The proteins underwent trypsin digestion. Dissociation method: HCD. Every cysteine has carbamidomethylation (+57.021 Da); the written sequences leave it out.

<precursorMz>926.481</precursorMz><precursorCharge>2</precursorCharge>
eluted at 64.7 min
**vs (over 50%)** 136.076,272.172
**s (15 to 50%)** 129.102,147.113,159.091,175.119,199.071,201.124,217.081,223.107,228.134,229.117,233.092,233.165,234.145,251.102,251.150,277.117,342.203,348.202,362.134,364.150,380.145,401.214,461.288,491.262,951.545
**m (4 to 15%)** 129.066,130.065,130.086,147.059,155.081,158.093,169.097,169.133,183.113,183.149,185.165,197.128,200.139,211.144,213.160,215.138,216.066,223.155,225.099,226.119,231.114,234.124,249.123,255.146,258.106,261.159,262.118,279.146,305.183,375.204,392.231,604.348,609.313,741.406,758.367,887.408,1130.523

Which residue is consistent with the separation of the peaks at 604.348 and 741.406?
The match is histidine (H): gap 137.058, residue mass 137.059.

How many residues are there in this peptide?
The peptide has 15 residues.

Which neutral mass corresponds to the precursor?
1850.947 Da, obtained as 2 × (m/z − 1.00728).

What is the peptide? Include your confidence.
YSEFINFPIHIWASK [0.90]

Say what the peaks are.
129.102 -> y1-H2O; 130.086 -> y1-NH3; 136.076 -> imm Y; 147.113 -> y1; 159.091 -> imm W; 223.107 -> a2; 233.092 -> b2-H2O; 234.145 -> y2; 251.102 -> b2; 305.183 -> y3; 348.202 -> internal PIH; 362.134 -> b3-H2O; 364.150 -> internal SEF; 375.204 -> internal FIN; 380.145 -> b3; 461.288 -> internal PIHI; 491.262 -> y4; 604.348 -> y5; 741.406 -> y6; 951.545 -> y8

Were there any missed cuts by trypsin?
Zero.

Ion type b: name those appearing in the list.
b2 and b3.